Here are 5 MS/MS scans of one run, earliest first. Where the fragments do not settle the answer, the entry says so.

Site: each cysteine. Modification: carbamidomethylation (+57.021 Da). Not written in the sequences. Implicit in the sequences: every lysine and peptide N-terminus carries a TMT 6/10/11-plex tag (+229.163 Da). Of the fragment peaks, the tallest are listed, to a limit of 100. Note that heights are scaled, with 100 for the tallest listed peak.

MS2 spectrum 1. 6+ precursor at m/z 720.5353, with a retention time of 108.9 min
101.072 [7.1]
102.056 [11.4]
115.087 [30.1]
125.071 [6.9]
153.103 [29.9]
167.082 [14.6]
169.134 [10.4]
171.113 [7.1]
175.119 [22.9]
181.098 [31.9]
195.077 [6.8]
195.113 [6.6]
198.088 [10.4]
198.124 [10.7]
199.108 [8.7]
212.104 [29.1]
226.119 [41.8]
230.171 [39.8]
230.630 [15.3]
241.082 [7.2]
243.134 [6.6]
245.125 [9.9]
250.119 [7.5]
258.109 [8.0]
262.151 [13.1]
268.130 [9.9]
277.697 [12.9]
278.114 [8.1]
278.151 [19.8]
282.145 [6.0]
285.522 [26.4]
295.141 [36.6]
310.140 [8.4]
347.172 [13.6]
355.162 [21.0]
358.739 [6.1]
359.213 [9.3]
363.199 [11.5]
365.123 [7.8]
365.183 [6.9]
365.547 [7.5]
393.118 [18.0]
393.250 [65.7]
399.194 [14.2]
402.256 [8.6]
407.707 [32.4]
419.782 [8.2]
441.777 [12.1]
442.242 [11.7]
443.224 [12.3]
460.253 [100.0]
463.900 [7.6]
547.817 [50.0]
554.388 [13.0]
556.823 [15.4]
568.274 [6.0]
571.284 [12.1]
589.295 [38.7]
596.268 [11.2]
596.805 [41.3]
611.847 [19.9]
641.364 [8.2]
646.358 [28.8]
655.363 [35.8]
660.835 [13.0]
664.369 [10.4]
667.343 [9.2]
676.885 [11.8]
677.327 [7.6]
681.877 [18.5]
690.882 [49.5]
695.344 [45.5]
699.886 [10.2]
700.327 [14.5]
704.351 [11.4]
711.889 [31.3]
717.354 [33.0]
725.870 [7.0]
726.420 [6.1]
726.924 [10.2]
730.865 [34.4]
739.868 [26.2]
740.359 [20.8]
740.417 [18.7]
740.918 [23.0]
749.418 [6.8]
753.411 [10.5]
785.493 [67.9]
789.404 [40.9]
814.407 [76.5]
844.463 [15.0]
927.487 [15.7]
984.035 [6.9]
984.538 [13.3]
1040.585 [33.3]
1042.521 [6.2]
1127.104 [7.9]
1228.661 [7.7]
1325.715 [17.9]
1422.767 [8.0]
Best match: EKS(ph)PPDQSAVPNT(ph)PPSTPVKLEEDLPQEPTSR [55%]; alternatively EKS(ph)PPDQSAVPNTPPST(ph)PVKLEEDLPQEPTSR [30%]; alternatively EKS(ph)PPDQSAVPNTPPS(ph)TPVKLEEDLPQEPTSR [10%]
Same sequence; the site is what is uncertain.
Precursor neutral mass: 4317.168 Da
Interpreted peaks (best match): y1 = 175.119 | y2 = 262.151 | y3 = 363.199 | y4 = 460.253 | y4++ = 230.630 | y5 = 589.295 | y6 = 717.354 | y7 = 814.407 | y7++ = 407.707 | y8 = 927.487 | y9 = 1042.521 | y15++ = 984.035 | b1 = 359.213 | b2++ = 358.739 | b3++ = 442.242 | b6++ = 596.805 | b7++ = 660.835 | b8++ = 704.351 | b9++ = 739.868 | b10++ = 789.404 | y2-NH3 = 245.125 | y4-NH3 = 443.224 | y5-H2O = 571.284 | y6-NH3 = 700.327 | y7-NH3++ = 399.194 | b3-H3PO4 = 785.493 | b3-H3PO4++ = 393.250 | b4-H3PO4++ = 441.777 | b6-H3PO4++ = 547.817 | b7-H3PO4++ = 611.847 | b8-H3PO4++ = 655.363 | b8-H2O++ = 695.344 | b9-H3PO4++ = 690.882 | b9-H2O++ = 730.865 | b10-H3PO4++ = 740.417 | internal-AV = 171.113 | internal-TP-H2O = 181.098 | internal-PP = 195.113 | internal-PQ-CO = 198.124 | internal-TP = 199.108 | internal-PN = 212.104 | internal-PQ = 226.119 | internal-LE = 243.134 | internal-QE = 258.109 | internal-PPS = 282.145 | internal-PPD = 310.140 | internal-PQE = 355.162 | internal-PNT(ph) = 393.118 | internal-PVK = 554.388 | internal-PPDQSA = 596.268 | imm(Q) = 101.072 | imm(E) = 102.056 | whole tag = 230.171 | b10-H3PO4++ iso1 = 740.918 | y15++ iso1 = 984.538

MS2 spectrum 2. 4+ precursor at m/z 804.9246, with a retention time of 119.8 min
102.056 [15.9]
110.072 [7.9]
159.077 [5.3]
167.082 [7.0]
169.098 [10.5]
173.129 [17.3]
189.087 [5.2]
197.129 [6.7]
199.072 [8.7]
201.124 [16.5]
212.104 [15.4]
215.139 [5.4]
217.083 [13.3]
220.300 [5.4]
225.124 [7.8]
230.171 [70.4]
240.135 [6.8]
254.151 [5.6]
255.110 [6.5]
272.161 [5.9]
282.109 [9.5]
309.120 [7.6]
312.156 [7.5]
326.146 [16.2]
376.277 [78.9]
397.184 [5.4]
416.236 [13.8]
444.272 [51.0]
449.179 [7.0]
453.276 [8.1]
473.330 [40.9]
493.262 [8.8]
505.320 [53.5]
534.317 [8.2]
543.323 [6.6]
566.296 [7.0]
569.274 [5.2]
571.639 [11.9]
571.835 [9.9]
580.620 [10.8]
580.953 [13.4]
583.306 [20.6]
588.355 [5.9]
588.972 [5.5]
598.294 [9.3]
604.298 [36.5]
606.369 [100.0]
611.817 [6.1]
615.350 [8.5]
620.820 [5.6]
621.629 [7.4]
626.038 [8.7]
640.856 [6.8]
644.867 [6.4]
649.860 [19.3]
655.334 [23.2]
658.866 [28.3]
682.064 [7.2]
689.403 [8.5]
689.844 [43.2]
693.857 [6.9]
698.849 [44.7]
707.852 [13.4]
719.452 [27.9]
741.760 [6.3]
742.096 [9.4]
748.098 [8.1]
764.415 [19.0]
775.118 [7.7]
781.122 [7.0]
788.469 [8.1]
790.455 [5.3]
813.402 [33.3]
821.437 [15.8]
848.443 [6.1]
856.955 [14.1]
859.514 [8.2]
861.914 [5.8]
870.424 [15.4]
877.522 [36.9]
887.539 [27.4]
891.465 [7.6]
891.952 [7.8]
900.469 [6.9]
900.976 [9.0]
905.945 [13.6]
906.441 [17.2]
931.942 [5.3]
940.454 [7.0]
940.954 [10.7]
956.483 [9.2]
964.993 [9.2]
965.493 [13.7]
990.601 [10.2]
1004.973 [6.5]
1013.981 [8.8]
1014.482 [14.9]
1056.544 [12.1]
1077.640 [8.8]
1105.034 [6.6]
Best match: SSKGS(ph)PTGSSPNNASELSLASLTEK [70%]; alternatively S(ph)SKGSPTGSSPNNASELSLASLTEK [15%]; alternatively SS(ph)KGSPTGSSPNNASELSLASLTEK [10%]
Same sequence; the site is what is uncertain.
Precursor neutral mass: 3215.669 Da
Interpreted peaks (best match): y1 = 376.277 | y2 = 505.320 | y3 = 606.369 | y4 = 719.452 | y6 = 877.522 | y7 = 990.601 | y8 = 1077.640 | b5++ = 493.262 | b8++ = 620.820 | b10++ = 707.852 | b12++ = 813.402 | b13++ = 870.424 | b14++ = 905.945 | b16++ = 1013.981 | y3-H2O = 588.355 | y5-H2O = 788.469 | y6-H2O = 859.514 | b5-H3PO4 = 887.539 | b5-H3PO4++ = 444.272 | b7-H3PO4++ = 543.323 | b7-H2O++ = 583.306 | b8-H3PO4++ = 571.835 | b8-H2O++ = 611.817 | b9-H3PO4++ = 615.350 | b9-H2O++ = 655.334 | b10-H3PO4++ = 658.866 | b10-H2O++ = 698.849 | b12-H3PO4++ = 764.415 | b13-H3PO4++ = 821.437 | b13-NH3++ = 861.914 | b14-H3PO4++ = 856.955 | b15-H3PO4++ = 900.469 | b15-H2O++ = 940.454 | b15-NH3++ = 940.954 | b16-H3PO4++ = 964.993 | b16-H2O++ = 1004.973 | b18-H2O++ = 1105.034 | internal-TG = 159.077 | internal-LS-CO = 173.129 | internal-SE-CO = 189.087 | internal-LT-H2O = 197.129 | internal-SE-H2O = 199.072 | internal-LS = 201.124 | internal-PN = 212.104 | internal-LT = 215.139 | internal-SE = 217.083 | internal-SLA-H2O = 254.151 | internal-SLA = 272.161 | internal-PNN = 326.146 | internal-PNNA = 397.184 | imm(E) = 102.056 | whole tag = 230.171 | b15-H3PO4++ iso1 = 900.976 | b14++ iso1 = 906.441 | b16-H3PO4++ iso1 = 965.493 | b16++ iso1 = 1014.482

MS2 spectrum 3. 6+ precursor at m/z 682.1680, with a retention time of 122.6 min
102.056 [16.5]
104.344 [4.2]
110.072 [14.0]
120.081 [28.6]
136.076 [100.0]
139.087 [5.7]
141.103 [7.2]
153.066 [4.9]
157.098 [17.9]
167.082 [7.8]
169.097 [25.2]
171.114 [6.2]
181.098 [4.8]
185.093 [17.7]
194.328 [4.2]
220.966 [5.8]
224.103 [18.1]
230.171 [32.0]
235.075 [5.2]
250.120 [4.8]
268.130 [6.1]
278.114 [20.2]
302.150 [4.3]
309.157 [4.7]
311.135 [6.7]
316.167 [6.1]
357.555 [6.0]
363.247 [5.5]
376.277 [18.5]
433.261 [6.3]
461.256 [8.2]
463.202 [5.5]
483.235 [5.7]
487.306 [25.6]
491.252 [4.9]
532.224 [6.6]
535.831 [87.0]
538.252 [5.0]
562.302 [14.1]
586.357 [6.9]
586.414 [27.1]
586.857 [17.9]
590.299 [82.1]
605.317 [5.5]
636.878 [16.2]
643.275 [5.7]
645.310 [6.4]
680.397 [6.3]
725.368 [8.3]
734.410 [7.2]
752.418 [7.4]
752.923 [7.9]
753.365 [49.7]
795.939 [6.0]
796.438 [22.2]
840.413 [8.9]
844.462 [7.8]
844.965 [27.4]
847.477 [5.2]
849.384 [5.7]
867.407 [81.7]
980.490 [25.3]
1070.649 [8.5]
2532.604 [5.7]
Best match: SGSEYNLPAFM(ox)SLYS(ph)PTETPSGSSTTPSSGRPLK [40%]; alternatively SGSEYNLPAFM(ox)SLYSPTET(ph)PSGSSTTPSSGRPLK [25%]; alternatively SGSEYNLPAFM(ox)S(ph)LYSPTETPSGSSTTPSSGRPLK [10%]; alternatively SGSEYNLPAFM(ox)SLY(ph)SPTETPSGSSTTPSSGRPLK [10%]
Same sequence; the site is what is uncertain.
Precursor neutral mass: 4086.964 Da
Interpreted peaks (best match): y1 = 376.277 | y3 = 586.414 | y7++ = 487.306 | y8 = 1070.649 | y8++ = 535.831 | y8+++ = 357.555 | y9++ = 586.357 | y10++ = 636.878 | y11++ = 680.397 | y13++ = 752.418 | y14++ = 795.939 | y15++ = 844.462 | b3 = 461.256 | b4 = 590.299 | b5 = 753.365 | b6 = 867.407 | b7 = 980.490 | y4-NH3++ = 363.247 | a3 = 433.261 | a4 = 562.302 | a5 = 725.368 | internal-PA-CO = 141.103 | internal-PS-CO = 157.098 | internal-PS-H2O = 167.082 | internal-PA = 169.097 | internal-PS = 185.093 | internal-M(ox)S = 235.075 | internal-YN-CO = 250.120 | internal-YN = 278.114 | internal-PAF = 316.167 | internal-PAFM(ox) = 463.202 | imm(E) = 102.056 | imm(F) = 120.081 | imm(Y) = 136.076 | whole tag = 230.171 | y13++ iso1 = 752.923

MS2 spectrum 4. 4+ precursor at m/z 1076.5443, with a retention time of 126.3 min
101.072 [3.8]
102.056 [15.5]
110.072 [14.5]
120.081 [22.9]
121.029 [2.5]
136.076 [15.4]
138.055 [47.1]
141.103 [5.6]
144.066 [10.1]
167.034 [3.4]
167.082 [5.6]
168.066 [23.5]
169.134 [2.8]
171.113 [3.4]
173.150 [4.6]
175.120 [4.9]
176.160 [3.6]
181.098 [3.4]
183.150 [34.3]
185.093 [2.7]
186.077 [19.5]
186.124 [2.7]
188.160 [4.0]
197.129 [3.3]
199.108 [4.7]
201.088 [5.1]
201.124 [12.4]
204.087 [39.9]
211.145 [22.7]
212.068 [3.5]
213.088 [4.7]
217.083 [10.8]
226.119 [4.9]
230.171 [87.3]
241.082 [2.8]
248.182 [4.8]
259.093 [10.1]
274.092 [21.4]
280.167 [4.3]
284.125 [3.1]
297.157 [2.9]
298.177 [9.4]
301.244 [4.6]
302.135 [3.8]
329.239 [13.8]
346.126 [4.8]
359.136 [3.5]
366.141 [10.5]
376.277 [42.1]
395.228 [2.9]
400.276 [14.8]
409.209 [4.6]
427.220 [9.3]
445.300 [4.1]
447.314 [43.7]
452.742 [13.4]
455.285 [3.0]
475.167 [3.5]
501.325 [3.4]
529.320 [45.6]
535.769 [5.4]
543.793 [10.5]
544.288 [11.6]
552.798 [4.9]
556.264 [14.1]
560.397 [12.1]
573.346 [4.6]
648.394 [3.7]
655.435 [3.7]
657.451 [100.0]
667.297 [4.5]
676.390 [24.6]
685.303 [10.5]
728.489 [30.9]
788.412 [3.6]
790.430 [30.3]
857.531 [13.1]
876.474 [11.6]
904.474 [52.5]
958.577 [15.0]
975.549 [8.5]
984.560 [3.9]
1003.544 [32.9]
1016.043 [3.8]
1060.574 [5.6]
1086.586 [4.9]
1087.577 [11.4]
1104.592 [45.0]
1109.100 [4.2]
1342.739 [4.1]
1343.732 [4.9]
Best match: VAEFNNVTPLSEEEVTSVKDM(ox)S(ph)PSAETEAPLAK [85%]; alternatively VAEFNNVTPLSEEEVTS(ph)VKDM(ox)SPSAETEAPLAK [5%]
Same sequence; the site is what is uncertain.
PTMs: oxidation on M21 and phosphorylation on S22
Matched intensity: 71%
Bonds covered: 16 of 32
Precursor neutral mass: 4302.148 Da
Interpreted peaks (best match): y1 = 376.277 | y2 = 447.314 | y3 = 560.397 | y4 = 657.451 | y5 = 728.489 | y6 = 857.531 | y7 = 958.577 | y11 = 1342.739 | b1 = 329.239 | b2 = 400.276 | b3 = 529.320 | b4 = 676.390 | b5 = 790.430 | b6 = 904.474 | b7 = 1003.544 | b8 = 1104.592 | y15-H3PO4++ = 1016.043 | y17-H3PO4++ = 1109.100 | b8-H2O = 1086.586 | a1 = 301.244 | a3 = 501.325 | a4 = 648.394 | a6 = 876.474 | a7 = 975.549 | internal-PS-H2O = 167.082 | internal-TP-CO = 171.113 | internal-TP-H2O = 181.098 | internal-PL-CO = 183.150 | internal-PS = 185.093 | internal-TP = 199.108 | internal-AE = 201.088 | internal-VT = 201.124 | internal-PL = 211.145 | internal-SE = 217.083 | internal-EE-H2O = 241.082 | internal-EE = 259.093 | internal-VTP-H2O = 280.167 | internal-AET-H2O = 284.125 | internal-VTP = 298.177 | internal-AET = 302.135 | internal-SEE = 346.126 | internal-PLSE = 427.220 | internal-SEEE = 475.167 | internal-PLSEE = 556.264 | internal-PLSEEE = 685.303 | imm(E) = 102.056 | imm(F) = 120.081 | whole tag = 230.171 | y11 iso1 = 1343.732

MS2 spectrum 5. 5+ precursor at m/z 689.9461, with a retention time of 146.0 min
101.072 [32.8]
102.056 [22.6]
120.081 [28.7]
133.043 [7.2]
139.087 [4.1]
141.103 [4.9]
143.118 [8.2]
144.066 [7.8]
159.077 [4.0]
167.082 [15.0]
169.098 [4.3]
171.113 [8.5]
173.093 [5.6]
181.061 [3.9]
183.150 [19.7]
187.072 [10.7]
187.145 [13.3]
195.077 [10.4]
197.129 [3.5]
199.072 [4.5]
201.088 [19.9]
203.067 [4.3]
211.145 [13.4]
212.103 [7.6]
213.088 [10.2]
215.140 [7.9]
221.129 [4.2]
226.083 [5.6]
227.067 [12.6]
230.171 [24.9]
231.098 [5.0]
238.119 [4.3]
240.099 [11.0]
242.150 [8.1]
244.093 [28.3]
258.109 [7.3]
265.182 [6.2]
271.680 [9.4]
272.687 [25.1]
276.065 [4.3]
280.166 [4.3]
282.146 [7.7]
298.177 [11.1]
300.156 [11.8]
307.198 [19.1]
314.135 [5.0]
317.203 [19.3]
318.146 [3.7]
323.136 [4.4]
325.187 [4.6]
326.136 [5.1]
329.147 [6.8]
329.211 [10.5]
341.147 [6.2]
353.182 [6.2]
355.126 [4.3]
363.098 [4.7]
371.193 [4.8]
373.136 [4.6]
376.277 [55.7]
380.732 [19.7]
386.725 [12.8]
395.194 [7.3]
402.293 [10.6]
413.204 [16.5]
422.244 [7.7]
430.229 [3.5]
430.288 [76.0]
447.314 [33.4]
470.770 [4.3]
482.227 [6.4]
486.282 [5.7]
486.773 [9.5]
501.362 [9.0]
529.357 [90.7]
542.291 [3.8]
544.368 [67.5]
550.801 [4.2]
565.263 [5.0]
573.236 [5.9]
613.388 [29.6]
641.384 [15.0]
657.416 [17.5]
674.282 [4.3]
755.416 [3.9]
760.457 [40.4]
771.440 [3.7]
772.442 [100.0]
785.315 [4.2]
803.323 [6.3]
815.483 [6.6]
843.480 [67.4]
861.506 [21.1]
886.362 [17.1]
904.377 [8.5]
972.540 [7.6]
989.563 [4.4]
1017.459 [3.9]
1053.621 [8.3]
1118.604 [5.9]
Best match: SLVQDAPLSDCTETIEGLAEQTFS(ph)PAK [99%]
PTMs: phosphorylation on S24
Matched intensity: 80%
Bonds covered: 10 of 26
Precursor neutral mass: 3444.694 Da
Interpreted peaks: y1 = 376.277 | y2 = 447.314 | y3 = 544.368 | y3++ = 272.687 | b1 = 317.203 | b2 = 430.288 | b3 = 529.357 | b4 = 657.416 | b5 = 772.442 | b6 = 843.480 | b8 = 1053.621 | y4-H3PO4 = 613.388 | y4-H3PO4++ = 307.198 | y5-H3PO4 = 760.457 | y5-H3PO4++ = 380.732 | y6-H3PO4 = 861.506 | y7-H3PO4 = 989.563 | y8-H3PO4 = 1118.604 | b5-NH3 = 755.416 | a2 = 402.293 | a3 = 501.362 | a6 = 815.483 | internal-AP-CO = 141.103 | internal-GL-CO = 143.118 | internal-DA-CO = 159.077 | internal-AP = 169.098 | internal-GL = 171.113 | internal-AE-CO = 173.093 | internal-PL-CO = 183.150 | internal-DA = 187.072 | internal-TI-CO = 187.145 | internal-TI-H2O = 197.129 | internal-AE = 201.088 | internal-SD = 203.067 | internal-PL = 211.145 | internal-TE-H2O = 213.088 | internal-TI = 215.140 | internal-TE = 231.098 | internal-EQ-H2O = 240.099 | internal-GLA = 242.150 | internal-QD = 244.093 | internal-EQ = 258.109 | internal-DC = 276.065 | internal-PLS-H2O = 280.166 | internal-IEG-H2O = 282.146 | internal-PLS = 298.177 | internal-IEG = 300.156 | internal-AEQ = 329.147 | internal-SDC = 363.098 | internal-EGLA = 371.193 | internal-PLSD = 413.204 | internal-PLSDC = 573.236 | internal-PLSDCT = 674.282 | imm(Q) = 101.072 | imm(E) = 102.056 | imm(F) = 120.081 | imm(C(cam)) = 133.043 | whole tag = 230.171

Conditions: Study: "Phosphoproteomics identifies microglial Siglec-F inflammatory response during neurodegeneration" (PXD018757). Sample origin: Mus musculus. The sample: method: TMT labelled, phosphopeptide enrichment, LC-MS/MS. Enzyme used for proteolysis: trypsin. The experiment used HCD for fragmentation.